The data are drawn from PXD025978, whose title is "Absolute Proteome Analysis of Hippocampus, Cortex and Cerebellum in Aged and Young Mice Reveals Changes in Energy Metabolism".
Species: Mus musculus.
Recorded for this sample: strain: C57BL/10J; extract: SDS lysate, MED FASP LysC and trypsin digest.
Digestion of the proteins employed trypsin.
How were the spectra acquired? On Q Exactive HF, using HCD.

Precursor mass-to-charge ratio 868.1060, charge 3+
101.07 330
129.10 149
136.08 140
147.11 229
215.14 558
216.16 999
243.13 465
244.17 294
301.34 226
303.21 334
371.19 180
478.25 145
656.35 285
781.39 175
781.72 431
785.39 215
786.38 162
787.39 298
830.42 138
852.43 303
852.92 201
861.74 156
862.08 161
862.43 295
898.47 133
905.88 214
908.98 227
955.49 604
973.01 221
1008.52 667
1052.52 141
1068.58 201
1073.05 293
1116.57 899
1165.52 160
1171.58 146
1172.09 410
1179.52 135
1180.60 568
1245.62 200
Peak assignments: 147.11 (y1 +K); 303.21 (y2 +R); 656.35 (y5 +THD); 785.39 (y6 +E); 898.47 (y7 +L); 955.49 (y8 +G); 478.25 (y8^2); 1068.58 (y9 +L); 852.43 (y15^2); 908.98 (y16^2 +L); 973.01 (y17^2 +Q); 1008.52 (y18^2 +A); 1073.05 (y19^2 +E); 1116.57 (y20^2 +S); 1180.60 (y21^2 +Q); 830.42 (y22^3 +E); 243.13 (b2 +LE); 371.19 (b3 +Q); 852.92 (b16^2); 129.10 (y1-H2O); 1171.58 (y21-H2O^2); 1172.09 (y21-NH3^2); 215.14 (a2); 862.43 (precursor-NH3^3); 101.07 (imm(Q))
Potential peptides: {"LEQSEAQLGRGSFMLGLETHDRK": "near certain, 99%"}
Calculated mass: 2601.2969 Da
Share of listed intensity explained: 68%
Bond coverage: 15 of 22
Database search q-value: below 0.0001
From protein: COP9 signalosome complex subunit 5 (Cops5, O35864)
Protein's organism: Mus musculus
Observed mass: 2601.296 Da
Order not fixed by the main ion series: G9-M14, T19-D21